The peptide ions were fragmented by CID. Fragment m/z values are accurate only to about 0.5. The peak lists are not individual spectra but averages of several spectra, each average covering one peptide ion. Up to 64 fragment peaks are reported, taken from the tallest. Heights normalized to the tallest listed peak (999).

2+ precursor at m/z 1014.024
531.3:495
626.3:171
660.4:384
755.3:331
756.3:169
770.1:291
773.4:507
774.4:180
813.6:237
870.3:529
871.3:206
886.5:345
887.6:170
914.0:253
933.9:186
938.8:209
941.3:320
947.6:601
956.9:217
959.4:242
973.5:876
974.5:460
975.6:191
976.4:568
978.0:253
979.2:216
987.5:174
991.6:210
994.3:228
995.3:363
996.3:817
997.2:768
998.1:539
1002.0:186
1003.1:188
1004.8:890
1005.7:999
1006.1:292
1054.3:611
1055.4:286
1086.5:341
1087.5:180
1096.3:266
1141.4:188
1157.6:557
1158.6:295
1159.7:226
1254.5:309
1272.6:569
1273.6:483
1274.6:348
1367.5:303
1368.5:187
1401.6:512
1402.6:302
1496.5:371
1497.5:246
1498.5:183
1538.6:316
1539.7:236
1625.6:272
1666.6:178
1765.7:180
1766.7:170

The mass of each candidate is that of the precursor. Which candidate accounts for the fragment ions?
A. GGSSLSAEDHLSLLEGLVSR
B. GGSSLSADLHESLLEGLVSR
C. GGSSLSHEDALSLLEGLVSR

C
Matched b and y fragment ions: 20 for A, 18 for B and 25 for C.

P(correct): 0.99
Explained peaks:
ion	m/z
y5	531.3
y6 +E	660.4
y7 +L	773.4
y8 +L	886.5
y9 +S	973.5
y10 +L	1086.5
y11 +A	1157.6
y12 +D	1272.6
y13 +E	1401.6
y14 +H	1538.6
y14^2+	770.1
y15^2+ +S	813.6
y18^2+ +SSL	956.9
b7	626.3
b8 +E	755.3
b9 +D	870.3
b10 +A	941.3
b11 +L	1054.3
b12 +S	1141.4
b13 +L	1254.5
b14 +L	1367.5
b15 +E	1496.5
b18 +GLV	1765.7
precursor-H2O^2+	1004.8
b8 iso1	756.3
y7 iso1	774.4
b9 iso1	871.3
y8 iso1	887.6
y9 iso1	974.5
b11 iso1	1055.4
y10 iso1	1087.5
y11 iso1	1158.6
y12 iso1	1273.6
b14 iso1	1368.5
y13 iso1	1402.6
b15 iso1	1497.5
y14 iso1	1539.7
b18 iso1	1766.7